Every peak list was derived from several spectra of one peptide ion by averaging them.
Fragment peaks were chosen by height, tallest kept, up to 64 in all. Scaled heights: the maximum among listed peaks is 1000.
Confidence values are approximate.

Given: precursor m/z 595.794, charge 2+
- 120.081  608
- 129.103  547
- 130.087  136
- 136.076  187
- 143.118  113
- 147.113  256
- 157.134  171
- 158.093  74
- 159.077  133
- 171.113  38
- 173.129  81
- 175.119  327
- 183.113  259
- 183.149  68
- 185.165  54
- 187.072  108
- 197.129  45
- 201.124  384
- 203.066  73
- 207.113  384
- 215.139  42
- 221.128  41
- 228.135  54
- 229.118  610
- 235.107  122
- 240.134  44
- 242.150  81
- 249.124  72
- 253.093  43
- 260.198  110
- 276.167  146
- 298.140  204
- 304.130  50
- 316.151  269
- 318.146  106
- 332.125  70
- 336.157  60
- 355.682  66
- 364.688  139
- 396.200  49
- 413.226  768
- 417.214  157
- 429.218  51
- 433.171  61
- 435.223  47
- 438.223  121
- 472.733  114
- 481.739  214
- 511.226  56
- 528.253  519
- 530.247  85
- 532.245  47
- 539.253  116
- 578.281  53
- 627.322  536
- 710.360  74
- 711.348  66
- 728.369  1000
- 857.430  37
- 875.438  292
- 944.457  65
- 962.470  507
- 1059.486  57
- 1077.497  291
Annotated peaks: y1 +R 175.119, y2 +T 276.167, y3 +H 413.226, y4 +D 528.253, y5 +V 627.322, y6 +T 728.369, y6++ 364.688, y7 +F 875.438, y7++ 438.223, y8 +S 962.470, y8++ 481.739, y9 +D 1077.497, y9++ 539.253, b2 +LD 229.118, b3 +S 316.151, y1-NH3 158.093, y3-NH3 396.200, y4-NH3 511.226, y6-H2O 710.360, y6-NH3 711.348, y6-H2O++ 355.682, y7-H2O 857.430, y7-H2O++ 429.218, y8-H2O 944.457, y8-H2O++ 472.733, y9-H2O 1059.486, y9-H2O++ 530.247, b3-H2O 298.140, a2 201.124, internal DS 203.066, internal SF-CO 207.113, internal FT-CO 221.128, internal SF 235.107, internal FT 249.124, internal DH 253.093, internal SFT-H2O 318.146, internal SFT 336.157, internal SFTV 435.223, imm. F 120.081
Possible peptides:
#1 LDSFTVDHTR, very strong
Modified residues: none
Order not fixed by the main ion series: none

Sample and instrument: Sampled organism(s): Escherichia coli. Fragmented by HCD.